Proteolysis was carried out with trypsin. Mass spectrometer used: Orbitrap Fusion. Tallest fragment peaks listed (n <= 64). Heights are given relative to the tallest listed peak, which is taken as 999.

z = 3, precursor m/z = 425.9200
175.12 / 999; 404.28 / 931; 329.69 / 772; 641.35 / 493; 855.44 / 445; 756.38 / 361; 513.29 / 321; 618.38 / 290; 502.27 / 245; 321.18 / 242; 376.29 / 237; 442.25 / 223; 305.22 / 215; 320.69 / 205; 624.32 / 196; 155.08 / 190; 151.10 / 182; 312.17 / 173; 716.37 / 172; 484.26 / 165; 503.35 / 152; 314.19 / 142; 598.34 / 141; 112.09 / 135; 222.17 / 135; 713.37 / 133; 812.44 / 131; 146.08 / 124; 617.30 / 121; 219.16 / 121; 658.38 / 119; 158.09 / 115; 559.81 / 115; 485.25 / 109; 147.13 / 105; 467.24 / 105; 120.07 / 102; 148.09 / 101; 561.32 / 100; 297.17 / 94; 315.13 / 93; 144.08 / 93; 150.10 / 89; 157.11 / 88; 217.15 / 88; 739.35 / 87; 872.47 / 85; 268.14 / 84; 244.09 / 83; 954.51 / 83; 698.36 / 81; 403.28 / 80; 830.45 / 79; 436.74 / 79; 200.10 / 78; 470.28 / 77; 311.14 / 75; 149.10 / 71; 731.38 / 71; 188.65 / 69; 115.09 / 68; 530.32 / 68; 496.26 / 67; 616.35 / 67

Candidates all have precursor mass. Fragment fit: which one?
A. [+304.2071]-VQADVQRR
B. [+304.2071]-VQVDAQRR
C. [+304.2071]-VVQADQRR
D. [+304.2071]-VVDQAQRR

D, which is [+304.2071]-VVDQAQRR.

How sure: almost certain, 99%
Fragment assignments: 175.12 (y1), 404.28 (b1), 329.69 (y5^2), 641.35 (y5-NH3), 855.44 (y7-NH3), 756.38 (y6-NH3), 513.29 (y4-NH3), 618.38 (b3), 321.18 (y5-NH3^2), 376.29 (a1), 442.25 (y3-NH3), 305.22 (intact tag), 484.26 (int(QAQR)), 503.35 (b2), 314.19 (y2-NH3), 112.09 (immonium R-NH3), 658.38 (y5), 158.09 (y1-NH3), 315.13 (int(DQA)), 157.11 (y1-H2O), 872.47 (y7), 244.09 (int(DQ)), 436.74 (y7^2), 200.10 (int(QA)), 530.32 (y4)